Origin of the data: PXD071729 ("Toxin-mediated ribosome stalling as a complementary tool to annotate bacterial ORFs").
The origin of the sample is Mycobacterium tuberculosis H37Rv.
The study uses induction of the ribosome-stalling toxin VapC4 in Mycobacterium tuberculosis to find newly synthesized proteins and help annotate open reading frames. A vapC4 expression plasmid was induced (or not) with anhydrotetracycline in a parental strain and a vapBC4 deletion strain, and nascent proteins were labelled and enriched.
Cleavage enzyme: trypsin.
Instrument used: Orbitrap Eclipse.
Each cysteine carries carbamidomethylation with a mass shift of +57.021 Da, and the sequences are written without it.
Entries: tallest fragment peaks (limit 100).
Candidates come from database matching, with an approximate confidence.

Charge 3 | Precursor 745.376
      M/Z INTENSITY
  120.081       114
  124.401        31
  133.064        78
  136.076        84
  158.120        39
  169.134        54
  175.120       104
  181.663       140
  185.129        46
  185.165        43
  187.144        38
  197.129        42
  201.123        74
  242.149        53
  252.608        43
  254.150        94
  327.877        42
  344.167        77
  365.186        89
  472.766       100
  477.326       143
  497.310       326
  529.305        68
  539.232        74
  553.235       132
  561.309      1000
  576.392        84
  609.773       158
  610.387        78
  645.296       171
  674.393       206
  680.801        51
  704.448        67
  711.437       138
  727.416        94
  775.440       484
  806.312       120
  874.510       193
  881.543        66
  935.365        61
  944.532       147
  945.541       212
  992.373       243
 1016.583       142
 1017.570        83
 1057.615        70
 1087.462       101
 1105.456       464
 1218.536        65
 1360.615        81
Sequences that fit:
  M(ox)SDPDMIEGIIAAVTIPVM(ox)AK 0.55
  MSDPDM(ox)IEGIIAAVTIPVM(ox)AK 0.40
Too few site-determining ions to place the modification firmly.
Peak assignments (first sequence):
m/z 365.186: y3
m/z 561.309: y5
m/z 674.393: y6
m/z 775.440: y7
m/z 874.510: y8
m/z 945.541: y9
m/z 1016.583: y10
m/z 806.312: b7
m/z 992.373: b9
m/z 1105.456: b10
m/z 1218.536: b11
m/z 1360.615: b13
m/z 201.123: y2-17
m/z 497.310: y5-64
m/z 711.437: y7-64
m/z 881.543: y9-64
m/z 169.134: internal PV-28
m/z 185.129: internal IA
m/z 197.129: internal PV
m/z 242.149: internal AAV
m/z 344.167: internal PVM(ox)